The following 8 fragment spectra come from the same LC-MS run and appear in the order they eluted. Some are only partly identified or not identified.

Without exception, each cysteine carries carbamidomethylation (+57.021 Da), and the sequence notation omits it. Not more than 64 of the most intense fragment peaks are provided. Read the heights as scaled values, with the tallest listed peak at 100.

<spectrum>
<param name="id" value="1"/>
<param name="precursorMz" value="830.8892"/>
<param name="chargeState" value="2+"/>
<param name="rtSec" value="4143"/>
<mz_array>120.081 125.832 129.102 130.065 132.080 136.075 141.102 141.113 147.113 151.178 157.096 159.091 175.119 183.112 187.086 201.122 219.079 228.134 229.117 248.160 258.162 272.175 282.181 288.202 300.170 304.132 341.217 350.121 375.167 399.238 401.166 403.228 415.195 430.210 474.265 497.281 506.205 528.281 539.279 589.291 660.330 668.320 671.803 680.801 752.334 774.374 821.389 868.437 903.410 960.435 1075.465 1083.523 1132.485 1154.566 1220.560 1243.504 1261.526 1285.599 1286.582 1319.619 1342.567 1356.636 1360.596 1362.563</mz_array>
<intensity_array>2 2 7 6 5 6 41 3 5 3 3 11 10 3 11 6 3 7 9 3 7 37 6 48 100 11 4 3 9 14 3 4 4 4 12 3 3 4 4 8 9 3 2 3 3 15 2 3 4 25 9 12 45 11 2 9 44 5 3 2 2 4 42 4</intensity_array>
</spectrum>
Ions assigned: y1+ +K at 147.11, y2+ +T at 248.16, y4+ +QY at 539.28, y5+ +E at 668.32, y7+ +TV at 868.44, y9+ +SQ at 1083.52, y10+ +A at 1154.57, y11+ +M at 1285.60, y12+ +A at 1356.64, y13++ +M[+15.9949] at 752.33, b2+ +GV at 157.10, b3+ +M[+15.9949] at 304.13, b4+ +A at 375.17, b5+ +M at 506.21, a2+ at 129.10, prec-H2O++ at 821.39, immonium Y at 136.08
Ranking: {"GVM[+15.9949]AMASQTVEQYTK picked at isotope +1": "strong"}
Modified residues: oxidation on M3
Formula: C69H114N18O25S2
Taxon: Marchantia polymorpha

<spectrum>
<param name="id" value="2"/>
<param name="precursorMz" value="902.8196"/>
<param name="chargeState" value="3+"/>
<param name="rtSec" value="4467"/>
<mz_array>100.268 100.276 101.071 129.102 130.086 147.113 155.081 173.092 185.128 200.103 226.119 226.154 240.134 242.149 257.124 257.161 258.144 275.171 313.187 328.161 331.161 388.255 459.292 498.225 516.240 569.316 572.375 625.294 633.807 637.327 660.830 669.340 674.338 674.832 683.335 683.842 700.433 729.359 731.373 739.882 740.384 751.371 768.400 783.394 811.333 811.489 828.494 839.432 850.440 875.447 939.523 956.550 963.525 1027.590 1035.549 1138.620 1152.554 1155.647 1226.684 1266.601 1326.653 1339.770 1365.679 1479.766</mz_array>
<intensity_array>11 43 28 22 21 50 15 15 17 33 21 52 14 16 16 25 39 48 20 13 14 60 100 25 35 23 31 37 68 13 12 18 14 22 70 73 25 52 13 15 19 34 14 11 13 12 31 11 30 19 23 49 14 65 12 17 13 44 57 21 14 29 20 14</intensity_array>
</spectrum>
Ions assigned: y1+ +K at 147.11, y2+ +Q at 275.17, y3+ +L at 388.26, y4+ +A at 459.29, y5+ +I at 572.38, y6+ +Q at 700.43, y7+ +Q at 828.49, y8+ +Q at 956.55, y9+ +A at 1027.59, y10+ +Q at 1155.65, y11+ +A at 1226.68, y12+ +L at 1339.77, b2+ +AT at 173.09, b4+ +AS at 331.16, b6+ +GQ at 516.24, b12+ at 1152.55, b13+ +N at 1266.60, b13++ at 633.81, b14+ +V at 1365.68, b14++ at 683.34, b15++ +L at 739.88, b17++ +AQ at 839.43, y1-H2O+ at 129.10, y1-NH3+ at 130.09, y2-H2O+ at 257.16, y2-NH3+ at 258.14, y8-NH3+ at 939.52, y10-NH3+ at 1138.62, b2-H2O+ at 155.08, b3-H2O+ at 226.12, b6-H2O+ at 498.23, b13-NH3++ at 625.29, b14-H2O++ at 674.34, b14-NH3++ at 674.83, b15-NH3++ at 731.37, LA internal at 185.13, QA internal at 200.10, PK internal at 226.15, QI internal at 242.15, QQ internal at 257.12, LAQ internal at 313.19, QAQ internal at 328.16, PKPDQA internal at 637.33, immonium Q at 101.07, b14++ 13C at 683.84, b15++ 13C at 740.38
Ranking: {"ATASGQPKPDQANVLAQAQQQIALQK picked at isotope +2": "very strong"}
Modified residues: none
Formula: C115H194N36O39

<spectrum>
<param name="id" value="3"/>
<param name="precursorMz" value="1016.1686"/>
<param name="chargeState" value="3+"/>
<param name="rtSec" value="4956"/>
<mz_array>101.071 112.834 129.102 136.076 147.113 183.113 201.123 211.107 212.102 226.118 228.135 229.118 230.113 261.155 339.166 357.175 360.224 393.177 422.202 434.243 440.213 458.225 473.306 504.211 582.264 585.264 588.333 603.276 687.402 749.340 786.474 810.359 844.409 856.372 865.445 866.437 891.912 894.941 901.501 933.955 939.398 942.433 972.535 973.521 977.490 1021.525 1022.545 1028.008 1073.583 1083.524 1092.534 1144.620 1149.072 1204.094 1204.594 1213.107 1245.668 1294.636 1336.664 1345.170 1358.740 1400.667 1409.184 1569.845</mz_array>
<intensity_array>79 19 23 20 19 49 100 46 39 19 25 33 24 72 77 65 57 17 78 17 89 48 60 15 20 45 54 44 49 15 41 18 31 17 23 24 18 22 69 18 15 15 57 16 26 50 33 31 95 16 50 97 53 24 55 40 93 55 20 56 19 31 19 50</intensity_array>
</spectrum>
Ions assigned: y1+ +K at 147.11, y2+ +N at 261.16, y3+ +V at 360.22, y4+ +I at 473.31, y5+ +D at 588.33, y6+ +V at 687.40, y7+ +V at 786.47, y8+ +D at 901.50, y9+ +A at 972.54, y10+ +T at 1073.58, y11+ +A at 1144.62, y12+ +T at 1245.67, y13+ +L at 1358.74, y15+ +PN at 1569.85, y16++ +C at 865.45, y18++ +SH at 977.49, y19++ +T at 1028.01, y21++ +LE at 1149.07, y22++ +Q at 1213.11, y23++ +Y at 1294.64, y24++ +T at 1345.17, y25++ +Q at 1409.18, b2+ +EV at 229.12, b3+ +Q at 357.18, b4+ +T at 458.23, b6+ +YQ at 749.34, b9+ +LET at 1092.53, y1-H2O+ at 129.10, y20-H2O++ at 1083.52, y22-H2O++ at 1204.09, y22-NH3++ at 1204.59, y24-NH3++ at 1336.66, y25-NH3++ at 1400.67, b2-H2O+ at 211.11, b3-H2O+ at 339.17, b4-H2O+ at 440.21, b5-H2O+ at 603.28, b7-H2O+ at 844.41, b15-H2O++ at 891.91, b16-H2O++ at 942.43, a2+ at 201.12, PN internal at 212.10, VQ internal at 228.14, QT internal at 230.11, QTY internal at 393.18, immonium Q at 101.07, immonium Y at 136.08
Ranking: {"EVQTYQLETSHCPNLTATADVVDIVNK picked at isotope +1": "very strong"}
Modified residues: only the fixed ones
Formula: C130H209N35O47S
Taxon: Marchantia polymorpha

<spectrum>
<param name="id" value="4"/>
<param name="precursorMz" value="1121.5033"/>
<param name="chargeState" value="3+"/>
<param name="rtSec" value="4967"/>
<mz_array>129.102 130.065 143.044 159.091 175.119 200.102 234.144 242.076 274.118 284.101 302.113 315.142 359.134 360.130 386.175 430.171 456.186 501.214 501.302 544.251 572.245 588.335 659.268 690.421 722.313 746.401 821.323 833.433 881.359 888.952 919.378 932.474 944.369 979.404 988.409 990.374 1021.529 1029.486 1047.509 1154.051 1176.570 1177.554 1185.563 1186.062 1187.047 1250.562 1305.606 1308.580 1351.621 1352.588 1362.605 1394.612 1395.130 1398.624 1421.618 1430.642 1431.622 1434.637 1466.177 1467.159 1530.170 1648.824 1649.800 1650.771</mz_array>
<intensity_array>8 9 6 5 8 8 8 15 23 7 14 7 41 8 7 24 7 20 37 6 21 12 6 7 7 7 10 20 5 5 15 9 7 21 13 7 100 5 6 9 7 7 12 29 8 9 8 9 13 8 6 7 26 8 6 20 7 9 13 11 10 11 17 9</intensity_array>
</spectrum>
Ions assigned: y2+ +SK at 234.14, y5+ +PGL at 501.30, y6+ +S at 588.34, y8+ +SA at 746.40, y9+ +S at 833.43, y12+ +EDV at 1176.57, y13+ +E at 1305.61, y17++ at 888.95, y18++ +S at 932.47, y22++ at 1185.56, y26++ at 1394.61, b2+ +DW at 302.11, b3+ +G at 359.13, b4+ +A at 430.17, b5+ +A at 501.21, b6+ +A at 572.25, b7+ +S at 659.27, b10+ +SDE at 990.37, y1-H2O+ at 129.10, y27-NH3++ at 1421.62, b2-H2O+ at 284.10, a2+ at 274.12, a6+ at 544.25, GAA internal at 200.10, WGA internal at 315.14, PM[+15.9949]DFSK internal at 722.31, immonium W at 159.09, y22++ 13C at 1186.06
Ranking: {"DWGAAASSDEPM[+15.9949]DFSKPVFEEDVSSASPGLSK picked at isotope +3": "strong"}
Modified residues: oxidation on M12
Formula: C145H215N35O55S
Taxon: Marchantia polymorpha

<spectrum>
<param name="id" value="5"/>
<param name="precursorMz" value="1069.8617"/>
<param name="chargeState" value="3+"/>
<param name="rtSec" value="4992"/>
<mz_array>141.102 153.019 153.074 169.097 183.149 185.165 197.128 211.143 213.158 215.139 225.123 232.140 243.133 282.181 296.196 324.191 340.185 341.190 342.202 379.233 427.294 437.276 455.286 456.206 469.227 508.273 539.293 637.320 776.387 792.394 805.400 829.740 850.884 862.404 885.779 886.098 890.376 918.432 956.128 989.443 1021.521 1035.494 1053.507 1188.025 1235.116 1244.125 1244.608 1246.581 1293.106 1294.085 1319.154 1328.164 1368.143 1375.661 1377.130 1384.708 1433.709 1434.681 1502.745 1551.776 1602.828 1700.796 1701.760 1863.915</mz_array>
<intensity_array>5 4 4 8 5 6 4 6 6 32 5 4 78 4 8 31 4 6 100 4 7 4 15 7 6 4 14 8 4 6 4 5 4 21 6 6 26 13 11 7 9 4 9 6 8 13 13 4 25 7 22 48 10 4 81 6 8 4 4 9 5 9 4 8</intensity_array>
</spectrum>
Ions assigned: y3+ +HGK at 341.19, y5+ +PT at 539.29, y8+ +PSS[+79.9663] at 890.38, y9+ +V at 989.44, y11+ +KE at 1246.58, y15+ at 1700.80, y15++ at 850.88, y21++ at 1188.03, y23++ +PI at 1293.11, y25++ +PA at 1377.13, y26++ +L at 1433.71, y26+++ at 956.13, b2+ +EI at 243.13, b3+ +V at 342.20, b4+ +L at 455.29, b27++ at 1502.75, y8-H3PO4+ at 792.39, y15-H3PO4+ at 1602.83, y23-H3PO4++ at 1244.13, y25-H3PO4++ at 1328.16, y25-H2O++ at 1368.14, y26-H3PO4++ at 1384.71, b2-H2O+ at 225.12, b3-H2O+ at 324.19, b4-H2O+ at 437.28, a2+ at 215.14, a4+ at 427.29, PA-CO internal at 141.10, PA internal at 169.10, LP-CO internal at 183.15, IV-CO internal at 185.17, VP internal at 197.13, LP internal at 211.14, IV internal at 213.16, LPA internal at 282.18, PIE internal at 340.19, LPAP internal at 379.23, PIEE internal at 469.23, PAPIE internal at 508.27, PAPIEE internal at 637.32
Ranking: {"EIVLPAPIEESVTEPEVEKEVPSS[+79.9663]PTHGK": "moderate", "EIVLPAPIEESVTEPEVEKEVPS[+79.9663]SPTHGK": "very weak"}
Taxon: Marchantia polymorpha

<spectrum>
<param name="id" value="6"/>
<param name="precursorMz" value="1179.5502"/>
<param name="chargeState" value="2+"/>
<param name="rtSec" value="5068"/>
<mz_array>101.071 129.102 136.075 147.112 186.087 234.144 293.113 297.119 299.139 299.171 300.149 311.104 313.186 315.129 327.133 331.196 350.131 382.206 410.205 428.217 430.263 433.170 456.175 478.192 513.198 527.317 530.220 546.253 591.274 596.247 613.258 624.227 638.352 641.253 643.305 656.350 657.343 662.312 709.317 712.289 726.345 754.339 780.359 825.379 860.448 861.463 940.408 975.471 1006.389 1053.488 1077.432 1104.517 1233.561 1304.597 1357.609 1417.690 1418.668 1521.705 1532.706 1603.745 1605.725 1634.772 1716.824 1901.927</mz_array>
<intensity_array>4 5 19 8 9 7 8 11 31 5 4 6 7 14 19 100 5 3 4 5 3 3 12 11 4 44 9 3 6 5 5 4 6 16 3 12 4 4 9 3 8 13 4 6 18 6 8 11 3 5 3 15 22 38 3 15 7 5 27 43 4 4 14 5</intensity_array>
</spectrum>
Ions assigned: y1+ +K at 147.11, y2+ +S at 234.14, y3+ +P at 331.20, y4+ +V at 430.26, y5+ +P at 527.32, y8+ +GFE at 860.45, y9+ +D at 975.47, y10+ +E at 1104.52, y11+ +E at 1233.56, y12+ +A at 1304.60, y13+ +L at 1417.69, y14+ +D at 1532.71, y15+ +A at 1603.75, y16+ +I at 1716.82, b2+ +YY at 327.13, b3+ +E at 456.18, b4+ +G at 513.20, b5+ +Q at 641.25, b6+ +I at 754.34, b7+ +A at 825.38, b8+ +D at 940.41, b9+ +L at 1053.49, y1-H2O+ at 129.10, y3-H2O+ at 313.19, y6-H2O+ at 638.35, b5-NH3+ at 624.23, a2+ at 299.14, a5+ at 613.26, a6+ at 726.35, GQ internal at 186.09, YE internal at 293.11, EGQ-H2O internal at 297.12, GQI internal at 299.17, EGQ internal at 315.13, YEG internal at 350.13, YEGQ internal at 478.19, immonium Q at 101.07, immonium Y at 136.08
Ranking: {"YYEGQIADLAEEDGFEPVPSK picked at isotope +1": "very strong"}
Modified residues: none
Formula: C106H153N23O38
Taxon: Marchantia polymorpha

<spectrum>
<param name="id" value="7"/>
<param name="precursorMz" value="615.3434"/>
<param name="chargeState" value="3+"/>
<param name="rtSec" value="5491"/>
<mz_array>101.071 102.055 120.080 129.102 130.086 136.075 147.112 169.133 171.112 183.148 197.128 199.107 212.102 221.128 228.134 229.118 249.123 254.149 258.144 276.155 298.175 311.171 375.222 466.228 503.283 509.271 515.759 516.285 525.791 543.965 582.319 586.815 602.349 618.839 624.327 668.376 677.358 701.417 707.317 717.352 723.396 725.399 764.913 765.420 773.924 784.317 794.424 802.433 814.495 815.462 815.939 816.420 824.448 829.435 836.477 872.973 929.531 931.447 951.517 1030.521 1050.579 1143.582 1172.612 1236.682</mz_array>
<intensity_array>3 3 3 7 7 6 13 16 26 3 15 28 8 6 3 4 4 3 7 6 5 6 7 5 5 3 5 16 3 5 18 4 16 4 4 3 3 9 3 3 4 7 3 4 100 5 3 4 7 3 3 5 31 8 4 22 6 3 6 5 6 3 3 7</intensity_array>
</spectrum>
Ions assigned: y1+ +K at 147.11, y2+ +E at 276.16, y3+ +V at 375.22, y4+ +Q at 503.28, y5+ +V at 602.35, y6+ +V at 701.42, y7+ +L at 814.50, y8+ +D[+21.9819] at 951.52, y9+ +V at 1050.58, y9++ at 525.79, y11+ +SV at 1236.68, y11++ at 618.84, y12++ +V at 668.38, y13++ +N at 725.40, y14++ +P at 773.92, y14+++ at 516.29, y15++ +T at 824.45, y16++ +P at 872.97, y16+++ at 582.32, b2+ +VP at 197.13, b3+ +T at 298.18, b5+ +PN at 509.27, b10+ at 1030.52, y1-H2O+ at 129.10, y1-NH3+ at 130.09, y2-H2O+ at 258.14, y14-H2O++ at 764.91, y15-NH3++ at 815.94, b7-H2O+ at 677.36, a2+ at 169.13, PT-CO internal at 171.11, PT internal at 199.11, PN internal at 212.10, VQ internal at 228.13, VE internal at 229.12, PNV internal at 311.17, immonium Q at 101.07, immonium E at 102.06, y14-H2O++ 13C at 765.42
Ranking: {"VPTPNVSVVDLVVQVEK + a sodium ion in place of a proton (+21.982 Da) (site open)": "strong"}
Taxon: Marchantia polymorpha

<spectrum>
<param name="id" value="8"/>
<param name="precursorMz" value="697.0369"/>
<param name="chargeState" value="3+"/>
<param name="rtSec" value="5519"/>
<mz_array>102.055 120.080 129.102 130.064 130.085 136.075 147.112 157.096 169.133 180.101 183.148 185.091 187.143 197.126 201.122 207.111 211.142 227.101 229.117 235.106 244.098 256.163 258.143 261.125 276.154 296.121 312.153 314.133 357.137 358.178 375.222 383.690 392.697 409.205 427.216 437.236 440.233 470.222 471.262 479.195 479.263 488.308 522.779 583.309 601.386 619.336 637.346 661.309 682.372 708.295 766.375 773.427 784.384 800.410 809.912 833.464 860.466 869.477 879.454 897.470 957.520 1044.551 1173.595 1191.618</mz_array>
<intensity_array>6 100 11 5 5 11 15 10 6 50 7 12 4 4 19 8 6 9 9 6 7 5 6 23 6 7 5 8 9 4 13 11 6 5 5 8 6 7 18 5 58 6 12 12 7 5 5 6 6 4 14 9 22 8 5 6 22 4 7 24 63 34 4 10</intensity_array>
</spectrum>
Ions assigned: y1+ +K at 147.11, y2+ +E at 276.15, y3+ +V at 375.22, y4+ +I at 488.31, y5+ +L at 601.39, y8+ +SGD at 860.47, y9+ +P at 957.52, y9++ at 479.26, y10++ +S at 522.78, y11+ +F at 1191.62, b2+ +LM[+15.9949] at 261.13, b3+ +P at 358.18, b4+ +L at 471.26, b7+ +PES at 784.38, b8+ +L at 897.47, y1-H2O+ at 129.10, y1-NH3+ at 130.09, y2-H2O+ at 258.14, y15-H2O++ at 800.41, b2-CH4SO+ at 197.13, b7-H2O+ at 766.38, b8-H2O+ at 879.45, a8+ at 869.48, prec++ at 1044.55, SP-CO internal at 157.10, PL-CO internal at 183.15, SP internal at 185.09, SL internal at 201.12, FS-CO internal at 207.11, PL internal at 211.14, PE internal at 227.10, DL internal at 229.12, FS internal at 235.11, PES-H2O internal at 296.12, PES internal at 314.13, PSGD internal at 357.14, LPES internal at 427.22, PLPE internal at 437.24, PSGDL internal at 470.22, PSGDLI internal at 583.31, immonium E at 102.06, immonium F at 120.08
Ranking: {"LM[+15.9949]PLPESLFSPSGDLIVEK picked at isotope +1": "very strong"}
Modified residues: oxidation on M2
Formula: C95H154N20O30S
Taxon: Marchantia polymorpha

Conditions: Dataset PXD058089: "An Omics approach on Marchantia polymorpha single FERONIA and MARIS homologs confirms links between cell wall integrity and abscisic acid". The sample under study is from Marchantia polymorpha. The study compares Marchantia polymorpha knock-down mutants of the FERONIA homolog (Mpfer-1) and the MARIS homolog (Mpmri-1) with wild-type Tak-1 and Tak-2 by transcriptomics and proteomics. It asks how these cell wall integrity components regulate defense and abscisic acid responses. Thalli with rhizoids ground, urea/DTT extraction, chloroform-methanol precipitation, trypsin digest; pooled library SCX StageTip fractionation; EASY-nLC 1200 C18 nanoLC, Q Exactive Plus, data-dependent Top15 HCD. The sample: run type: fraction series; material: thallus with rhizoids; pooled conditions: Tak-1, Tak-2, Mpfer-1, Mpmri-1; extract: strong cation exchange fractionation; fraction: SCX fraction 5. The proteins underwent trypsin digestion. These are HCD spectra acquired on Q Exactive Plus.